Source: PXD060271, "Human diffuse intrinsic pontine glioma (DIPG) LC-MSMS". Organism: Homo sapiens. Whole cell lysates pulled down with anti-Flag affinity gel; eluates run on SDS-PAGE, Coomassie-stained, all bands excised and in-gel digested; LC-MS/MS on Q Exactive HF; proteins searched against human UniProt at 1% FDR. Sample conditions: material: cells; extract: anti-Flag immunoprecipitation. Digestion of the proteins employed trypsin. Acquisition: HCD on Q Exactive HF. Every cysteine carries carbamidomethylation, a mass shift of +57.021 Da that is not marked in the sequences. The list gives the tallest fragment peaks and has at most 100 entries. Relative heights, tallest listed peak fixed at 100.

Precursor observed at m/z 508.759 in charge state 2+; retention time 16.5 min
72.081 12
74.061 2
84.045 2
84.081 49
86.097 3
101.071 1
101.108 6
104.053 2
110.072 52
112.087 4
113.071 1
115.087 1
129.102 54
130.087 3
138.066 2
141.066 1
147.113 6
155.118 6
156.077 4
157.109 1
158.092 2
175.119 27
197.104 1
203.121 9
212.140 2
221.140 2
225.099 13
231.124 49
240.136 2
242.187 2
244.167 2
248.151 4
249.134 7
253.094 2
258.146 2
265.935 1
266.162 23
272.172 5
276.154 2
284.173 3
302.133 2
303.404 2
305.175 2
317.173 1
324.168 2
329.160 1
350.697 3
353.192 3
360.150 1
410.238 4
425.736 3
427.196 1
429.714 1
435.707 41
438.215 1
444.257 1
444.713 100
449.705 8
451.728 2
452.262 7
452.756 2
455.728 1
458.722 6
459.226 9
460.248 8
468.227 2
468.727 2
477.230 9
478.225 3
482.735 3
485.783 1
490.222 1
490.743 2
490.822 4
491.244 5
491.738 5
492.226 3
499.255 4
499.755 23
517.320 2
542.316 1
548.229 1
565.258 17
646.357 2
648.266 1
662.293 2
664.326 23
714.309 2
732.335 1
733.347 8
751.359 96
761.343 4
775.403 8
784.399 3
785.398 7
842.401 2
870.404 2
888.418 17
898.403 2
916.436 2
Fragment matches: y(1)+ 175.12, y(4)+ 478.23, y(5)+ 565.26, y(6)+ 664.33, y(7)+ 751.36, y(8)+ 888.42, y(8)++ 444.71, b(2)+ 266.16, b(3)+ 353.19, b(4)+ 452.26, b(8)+ 842.40, y(1)-H2O+ 157.11, y(1)-NH3+ 158.09, y(3)-NH3+ 360.15, y(5)-NH3+ 548.23, y(7)-H2O+ 733.35, y(8)-H2O+ 870.40, y(8)-H2O++ 435.71, b(2)-H2O+ 248.15, b(2)-NH3+ 249.13, a(1)+ 101.11, precursor-H2O++ 499.76, HS-CO internal 197.10, HS internal 225.10, HSV internal 324.17, immonium V 72.08, immonium T 74.06, immonium K-NH3 84.08, immonium H 110.07, immonium R-NH3 112.09
Best match: KHSVSTSDR
Confidence: 99%
Other contenders: n/a
Modified residues: none
Molecular formula: C40H69N15O16
Monoisotopic mass: 1015.5047 Da
Observed mass: 1015.503 Da
Stretches of unproven order: T6-D8